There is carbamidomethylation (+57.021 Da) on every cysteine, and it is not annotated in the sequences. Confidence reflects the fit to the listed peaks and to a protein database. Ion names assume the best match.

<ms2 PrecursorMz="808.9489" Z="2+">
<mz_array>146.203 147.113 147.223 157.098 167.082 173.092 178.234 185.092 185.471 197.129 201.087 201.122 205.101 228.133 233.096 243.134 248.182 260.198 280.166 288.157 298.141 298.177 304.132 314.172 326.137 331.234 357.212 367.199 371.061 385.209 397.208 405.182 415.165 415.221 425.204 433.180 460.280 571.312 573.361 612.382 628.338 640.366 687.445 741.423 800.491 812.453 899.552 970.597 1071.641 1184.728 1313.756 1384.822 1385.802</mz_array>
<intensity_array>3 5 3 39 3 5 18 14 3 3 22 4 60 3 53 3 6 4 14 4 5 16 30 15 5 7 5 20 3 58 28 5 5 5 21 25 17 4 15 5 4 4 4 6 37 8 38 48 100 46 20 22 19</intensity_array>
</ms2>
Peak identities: 147.11 y1 | 260.20 y2 | 331.23 y3 | 460.28 y4 | 573.36 y5 | 800.49 y7 | 899.55 y8 | 970.60 y9 | 1071.64 y10 | 1184.73 y11 | 1313.76 y12 | 1384.82 y13 | 233.10 b2 | 304.13 b3 | 433.18 b4 | 415.17 b4-18 | 205.10 a2 | 405.18 a4 | 173.09 TA internal | 201.09 AE internal | 228.13 NI internal | 243.13 EL internal | 314.17 AEL internal | 415.22 AELT internal
Matches:
  TMAELTAVNILEALK	99%
Formula: C71H125N17O23S | Mass error: -1.4 ppm | Explained intensity: 64% | Bonds covered: 12 of 14 | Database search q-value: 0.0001 | Observed mass: 1615.883 Da

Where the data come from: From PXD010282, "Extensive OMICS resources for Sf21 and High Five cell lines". The study's record names Spodoptera frugiperda and Trichoplusia ni. Recorded for this sample: strain: High Five; material: cells; extract: tryptic peptides, high pH reversed-phase prefractionated; method: MaxQuant Andromeda peak list, HCD FTMS. The peptides result from digestion with trypsin. Where isotope peaks gave a fragment's charge, it was converted to its singly charged m/z.